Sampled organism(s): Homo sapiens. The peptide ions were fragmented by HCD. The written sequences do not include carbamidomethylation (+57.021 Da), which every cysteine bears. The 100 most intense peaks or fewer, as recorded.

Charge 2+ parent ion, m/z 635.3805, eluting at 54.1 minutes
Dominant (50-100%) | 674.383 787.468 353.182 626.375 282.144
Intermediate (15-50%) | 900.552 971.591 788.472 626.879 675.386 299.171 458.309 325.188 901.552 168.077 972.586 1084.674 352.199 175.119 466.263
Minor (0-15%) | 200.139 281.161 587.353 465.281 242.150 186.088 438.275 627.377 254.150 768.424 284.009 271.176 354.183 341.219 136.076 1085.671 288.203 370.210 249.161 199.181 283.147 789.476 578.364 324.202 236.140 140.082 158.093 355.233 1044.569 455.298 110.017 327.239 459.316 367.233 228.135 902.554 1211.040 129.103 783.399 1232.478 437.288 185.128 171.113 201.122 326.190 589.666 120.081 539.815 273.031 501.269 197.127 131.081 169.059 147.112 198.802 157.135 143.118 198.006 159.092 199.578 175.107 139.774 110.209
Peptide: QGLALLSEAVLR
Est. probability: 99%
Modifications: none
Intensity explained: 83%
Protein match: Erythropoietin (EPO, P01588)
Protein positions: 92-103
Precursor neutral mass: 1268.746 Da
Peak identities: 175.119 y1 +R, 288.203 y2 +L, 458.309 y4 +AV, 587.353 y5 +E, 674.383 y6 +S, 787.468 y7 +L, 900.552 y8 +L, 971.591 y9 +A, 1084.674 y10 +L, 186.088 b2 +QG, 299.171 b3 +L, 370.210 b4 +A, 168.077 b2-H2O, 169.059 b2-NH3, 281.161 b3-H2O, 282.144 b3-NH3, 352.199 b4-H2O, 353.182 b4-NH3, 465.281 b5-H2O, 466.263 b5-NH3, 578.364 b6-H2O, 158.093 a2, 271.176 a3, 626.375 precursor-H2O++, 143.118 internal-GL-CO, 157.135 internal-LA-CO, 171.113 internal-GL, 185.128 internal-LA, 201.122 internal-LS, 242.150 internal-GLA, 355.233 internal-GLAL, 283.147 b3-NH3 isotope, 354.183 b4-NH3 isotope, 459.316 y4 isotope, 626.879 precursor-H2O++ isotope, 627.377 precursor-H2O++ 2nd isotope, 675.386 y6 isotope, 788.472 y7 isotope, 789.476 y7 2nd isotope, 901.552 y8 isotope, 902.554 y8 2nd isotope, 972.586 y9 isotope, 1085.671 y10 isotope